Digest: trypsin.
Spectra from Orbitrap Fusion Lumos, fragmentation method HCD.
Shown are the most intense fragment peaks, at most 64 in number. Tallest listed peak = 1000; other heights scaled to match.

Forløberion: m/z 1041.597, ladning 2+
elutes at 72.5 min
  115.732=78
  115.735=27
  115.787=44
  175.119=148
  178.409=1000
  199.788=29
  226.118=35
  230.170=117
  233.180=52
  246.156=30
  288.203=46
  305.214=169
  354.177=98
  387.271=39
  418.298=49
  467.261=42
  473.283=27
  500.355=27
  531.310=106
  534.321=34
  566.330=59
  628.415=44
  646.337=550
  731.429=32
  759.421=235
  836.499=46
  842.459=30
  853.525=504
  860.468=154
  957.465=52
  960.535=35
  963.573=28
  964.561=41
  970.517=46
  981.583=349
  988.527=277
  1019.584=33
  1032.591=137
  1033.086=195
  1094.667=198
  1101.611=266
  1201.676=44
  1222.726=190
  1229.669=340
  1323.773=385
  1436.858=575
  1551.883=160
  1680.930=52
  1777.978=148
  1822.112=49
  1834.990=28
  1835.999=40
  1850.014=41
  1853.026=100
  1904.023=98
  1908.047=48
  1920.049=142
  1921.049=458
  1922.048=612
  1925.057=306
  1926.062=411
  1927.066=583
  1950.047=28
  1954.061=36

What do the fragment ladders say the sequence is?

Precursor (2+) at m/z 1041.597: neutral mass 2081.179 Da.

Here is the y series, read from the C-terminus and starting from water plus a proton (19.018):
y1 175.119: +156.101 = R
y2 288.203: +113.084 = L/I
y3 387.271: +99.068 = V
y4 500.355: +113.084 = L/I
y5 628.415: +128.060 = Q
y7 853.525: +225.110 = perhaps P + Q (order unknown)
y8 981.583: +128.058 = Q
y9 1094.667: +113.084 = L/I
y10 1222.726: +128.059 = Q
y11 1323.773: +101.047 = T
y12 1436.858: +113.085 = L/I
y13 1551.883: +115.025 = D
y14 1680.930: +129.047 = E
Between the last y ion and the whole peptide (MH+): 401.26 = P with the terminal +304.21

b-ion ladder, read starting at the N-terminus, from a single proton (1.007):
b2 531.310: +530.303 = perhaps E + P, after taking off the terminal +304.21 (order unknown)
b3 646.337: +115.027 = D
b4 759.421: +113.084 = L/I
b5 860.468: +101.047 = T
b6 988.527: +128.059 = Q
b7 1101.611: +113.084 = L/I
b8 1229.669: +128.058 = Q

Sequence with mass gaps: (tmtpro)-PEDLTQLQ[225.110 Da]QLVLR. L = Leu or Ile.

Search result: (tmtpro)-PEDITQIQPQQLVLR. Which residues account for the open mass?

The gap of 225.110 is PQ, calculated 225.111.
Total: 2081.181 Da calculated, 2081.179 Da from the precursor.

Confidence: 99%
Identified fragments: 175.119: y1; 226.118: int QP; 288.203: y2; 305.214: tag ion; 354.177: int QPQ; 387.271: y3; 467.261: int QIQP; 500.355: y4; 531.310: b2; 566.330: int PQQLV; 628.415: y5; 646.337: b3; 731.429: a4; 759.421: b4; 836.499: y7-NH3; 842.459: b5-H2O; 853.525: y7; 860.468: b5; 960.535: a6; 964.561: y8-NH3; 970.517: b6-H2O; 981.583: y8; 988.527: b6; 1032.591: parent-H2O(2+); 1033.086: parent-NH3(2+); 1094.667: y9; 1101.611: b7; 1201.676: a8; 1222.726: y10; 1229.669: b8; 1323.773: y11; 1436.858: y12; 1551.883: y13; 1680.930: y14; 1777.978: b13-NH3